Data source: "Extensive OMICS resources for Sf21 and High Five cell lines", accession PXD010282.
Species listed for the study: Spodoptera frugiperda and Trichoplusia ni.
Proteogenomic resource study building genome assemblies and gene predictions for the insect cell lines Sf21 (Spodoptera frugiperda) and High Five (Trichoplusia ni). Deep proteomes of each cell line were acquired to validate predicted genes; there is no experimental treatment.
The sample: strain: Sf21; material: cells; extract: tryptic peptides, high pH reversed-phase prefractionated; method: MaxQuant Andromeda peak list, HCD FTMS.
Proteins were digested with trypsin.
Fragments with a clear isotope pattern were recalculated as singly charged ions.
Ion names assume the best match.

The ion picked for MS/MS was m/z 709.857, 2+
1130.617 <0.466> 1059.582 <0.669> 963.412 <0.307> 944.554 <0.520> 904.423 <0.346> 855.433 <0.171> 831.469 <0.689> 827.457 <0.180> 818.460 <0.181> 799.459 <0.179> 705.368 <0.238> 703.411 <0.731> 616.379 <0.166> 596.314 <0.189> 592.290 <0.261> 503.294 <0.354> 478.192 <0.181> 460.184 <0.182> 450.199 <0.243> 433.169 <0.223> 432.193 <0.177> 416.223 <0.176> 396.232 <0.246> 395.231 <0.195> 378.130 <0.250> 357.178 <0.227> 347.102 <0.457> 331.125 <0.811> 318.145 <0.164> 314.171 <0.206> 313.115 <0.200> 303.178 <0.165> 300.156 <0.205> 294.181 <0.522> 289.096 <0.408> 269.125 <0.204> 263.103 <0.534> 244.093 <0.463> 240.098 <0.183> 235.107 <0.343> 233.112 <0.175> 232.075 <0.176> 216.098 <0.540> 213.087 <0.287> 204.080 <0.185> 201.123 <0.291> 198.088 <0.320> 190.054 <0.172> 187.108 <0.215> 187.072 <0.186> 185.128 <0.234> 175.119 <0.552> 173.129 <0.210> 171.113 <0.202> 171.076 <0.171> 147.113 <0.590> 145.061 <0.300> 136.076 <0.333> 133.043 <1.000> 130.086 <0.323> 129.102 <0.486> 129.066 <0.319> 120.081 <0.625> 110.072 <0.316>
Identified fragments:
175.119 → y1
303.178 → y2
503.294 → y4
616.379 → y5
703.411 → y6
831.469 → y7
944.554 → y8
1059.582 → y9
1130.617 → y10
129.066 → b2
289.096 → b3
300.156 → ADL internal
347.102 → C[+57.0215]AD internal
357.178 → DLQ internal
460.184 → C[+57.0215]ADL internal
133.043 → imm(C(cam))
Best hit: GAC[+57.0215]ADLQSLTVQR
Chance of being right: 0.99
Next best: nothing close
Modified residues: carbamidomethylation on C3 | Molecular formula: C57H99N19O21S | Backbone bonds with an ion: 10 of 12 | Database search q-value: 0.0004 | Observed mass: 1417.699 Da